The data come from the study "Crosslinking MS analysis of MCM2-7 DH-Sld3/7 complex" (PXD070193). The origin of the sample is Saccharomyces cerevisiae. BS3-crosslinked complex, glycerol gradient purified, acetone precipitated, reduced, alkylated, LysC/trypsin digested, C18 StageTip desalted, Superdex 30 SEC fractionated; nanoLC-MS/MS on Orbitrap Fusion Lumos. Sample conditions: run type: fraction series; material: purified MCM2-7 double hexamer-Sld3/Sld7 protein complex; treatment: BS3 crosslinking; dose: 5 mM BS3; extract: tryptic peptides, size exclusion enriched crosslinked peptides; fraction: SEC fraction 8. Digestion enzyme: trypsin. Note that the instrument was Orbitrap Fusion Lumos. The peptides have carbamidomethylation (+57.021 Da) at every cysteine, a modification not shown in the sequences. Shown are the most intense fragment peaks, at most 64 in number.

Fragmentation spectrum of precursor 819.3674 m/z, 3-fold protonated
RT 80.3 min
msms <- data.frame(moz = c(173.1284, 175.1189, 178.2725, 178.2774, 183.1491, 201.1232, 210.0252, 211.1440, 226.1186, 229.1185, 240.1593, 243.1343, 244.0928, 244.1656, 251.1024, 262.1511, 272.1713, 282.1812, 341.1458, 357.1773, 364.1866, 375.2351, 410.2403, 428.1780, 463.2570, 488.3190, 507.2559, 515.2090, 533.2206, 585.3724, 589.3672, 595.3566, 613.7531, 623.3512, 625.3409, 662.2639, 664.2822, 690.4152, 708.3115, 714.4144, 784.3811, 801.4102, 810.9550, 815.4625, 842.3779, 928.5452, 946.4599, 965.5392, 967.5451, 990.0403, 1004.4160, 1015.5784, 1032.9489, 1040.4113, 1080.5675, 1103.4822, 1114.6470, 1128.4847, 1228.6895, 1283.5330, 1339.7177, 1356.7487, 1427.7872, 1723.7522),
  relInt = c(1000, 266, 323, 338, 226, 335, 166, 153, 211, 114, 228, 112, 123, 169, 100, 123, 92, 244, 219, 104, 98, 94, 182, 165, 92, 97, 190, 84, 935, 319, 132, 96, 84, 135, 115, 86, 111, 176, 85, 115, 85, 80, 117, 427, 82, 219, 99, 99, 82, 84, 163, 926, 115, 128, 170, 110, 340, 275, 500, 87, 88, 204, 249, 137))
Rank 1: no peptide assigned